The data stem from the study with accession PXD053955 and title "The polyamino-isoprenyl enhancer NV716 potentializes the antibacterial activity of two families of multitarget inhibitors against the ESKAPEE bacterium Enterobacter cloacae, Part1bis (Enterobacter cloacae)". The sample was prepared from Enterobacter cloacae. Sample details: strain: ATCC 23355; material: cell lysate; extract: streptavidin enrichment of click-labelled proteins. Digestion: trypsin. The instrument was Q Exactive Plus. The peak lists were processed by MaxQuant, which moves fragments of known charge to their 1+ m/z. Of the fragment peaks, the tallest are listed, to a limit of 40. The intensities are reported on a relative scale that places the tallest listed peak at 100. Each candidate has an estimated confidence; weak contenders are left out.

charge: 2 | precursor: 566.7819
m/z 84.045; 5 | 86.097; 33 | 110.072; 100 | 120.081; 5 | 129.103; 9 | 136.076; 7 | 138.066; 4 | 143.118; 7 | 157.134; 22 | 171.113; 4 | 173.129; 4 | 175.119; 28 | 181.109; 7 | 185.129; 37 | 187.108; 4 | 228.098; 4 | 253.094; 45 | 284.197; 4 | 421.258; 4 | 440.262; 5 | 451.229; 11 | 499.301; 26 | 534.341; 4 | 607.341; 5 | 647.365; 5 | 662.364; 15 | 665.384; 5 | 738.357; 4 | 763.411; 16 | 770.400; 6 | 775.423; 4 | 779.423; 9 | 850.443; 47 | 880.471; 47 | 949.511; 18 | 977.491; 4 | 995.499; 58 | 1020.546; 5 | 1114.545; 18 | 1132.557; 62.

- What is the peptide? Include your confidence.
  HDTNMLFVR
Posterior probability: 99%

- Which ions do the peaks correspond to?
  {"175.119": "y1", "421.258": "y3", "534.341": "y4", "665.384": "y5", "779.423": "y6", "880.471": "y7", "995.499": "y8", "253.094": "b2", "977.491": "y8-H2O", "1132.557": "prec", "86.097": "L/I immonium", "110.072": "H immonium", "120.081": "F immonium"}

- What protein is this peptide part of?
  Low specificity L-threonine aldolase (DN595_01505, A0AB37VRS3), residues 273 to 281; the same sequence is also encoded elsewhere (other genes: 6).